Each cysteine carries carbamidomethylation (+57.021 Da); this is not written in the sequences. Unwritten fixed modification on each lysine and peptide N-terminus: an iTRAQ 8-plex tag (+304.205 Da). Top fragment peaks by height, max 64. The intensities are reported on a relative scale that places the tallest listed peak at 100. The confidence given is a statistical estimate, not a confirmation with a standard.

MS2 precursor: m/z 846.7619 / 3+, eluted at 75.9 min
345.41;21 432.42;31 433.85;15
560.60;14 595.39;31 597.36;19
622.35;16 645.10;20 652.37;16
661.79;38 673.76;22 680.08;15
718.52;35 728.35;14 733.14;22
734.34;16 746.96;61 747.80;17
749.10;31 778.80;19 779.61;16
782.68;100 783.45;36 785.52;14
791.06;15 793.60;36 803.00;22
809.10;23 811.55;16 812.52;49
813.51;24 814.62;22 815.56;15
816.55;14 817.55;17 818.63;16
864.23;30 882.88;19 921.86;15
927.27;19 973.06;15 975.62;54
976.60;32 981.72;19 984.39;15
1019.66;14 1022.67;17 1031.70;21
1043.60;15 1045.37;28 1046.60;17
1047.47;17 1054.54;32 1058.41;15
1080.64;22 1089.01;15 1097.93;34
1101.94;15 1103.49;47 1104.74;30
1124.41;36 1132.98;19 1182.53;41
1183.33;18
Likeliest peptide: EYSPSLVLELGAYCGYSAVR
Match probability: 99%
Alternatives: none close
Modified residues: only the fixed ones | Bonds covered: 13 of 19 | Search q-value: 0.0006 | Protein match: Catechol O-methyltransferase (Comt, P22734) | Location: 99-118 | Neutral mass: 2537.264 Da | Stretches of unproven order: E1-Y2, S3-L6, E9-L10, A18-V19
Fragment assignments:
345.41;21(y3) 432.42;31(y4) 433.85;15(n/a)
560.60;14(n/a) 595.39;31(y5) 597.36;19(b2)
622.35;16(n/a) 645.10;20(n/a) 652.37;16(y6)
661.79;38(n/a) 673.76;22(y12++) 680.08;15(n/a)
718.52;35(b10++) 728.35;14(n/a) 733.14;22(n/a)
734.34;16(n/a) 746.96;61(b11++) 747.80;17(n/a)
749.10;31(n/a) 778.80;19(n/a) 779.61;16(n/a)
782.68;100(b12++) 783.45;36(n/a) 785.52;14(n/a)
791.06;15(n/a) 793.60;36(n/a) 803.00;22(n/a)
809.10;23(n/a) 811.55;16(n/a) 812.52;49(y7)
813.51;24(y7 M+1) 814.62;22(n/a) 815.56;15(n/a)
816.55;14(n/a) 817.55;17(n/a) 818.63;16(n/a)
864.23;30(b13++) 882.88;19(n/a) 921.86;15(n/a)
927.27;19(n/a) 973.06;15(n/a) 975.62;54(y8)
976.60;32(y8 M+1) 981.72;19(b6) 984.39;15(n/a)
1019.66;14(n/a) 1022.67;17(n/a) 1031.70;21(n/a)
1043.60;15(n/a) 1045.37;28(n/a) 1046.60;17(n/a)
1047.47;17(n/a) 1054.54;32(n/a) 1058.41;15(n/a)
1080.64;22(b7) 1089.01;15(n/a) 1097.93;34(b17++)
1101.94;15(n/a) 1103.49;47(y10) 1104.74;30(n/a)
1124.41;36(b18-H2O++) 1132.98;19(n/a) 1182.53;41(b19++)
1183.33;18(n/a)

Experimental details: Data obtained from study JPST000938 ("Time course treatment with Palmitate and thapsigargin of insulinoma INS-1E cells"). Source species: Rattus rattus. Recorded for this sample: material: INS-1E insulinoma cells; strain: INS-1E. Cleavage enzyme: trypsin. For these measurements the instrument was LTQ Orbitrap Velos and fragmentation was done by CID. Fragment masses are of low resolution, good to about 0.5 m/z.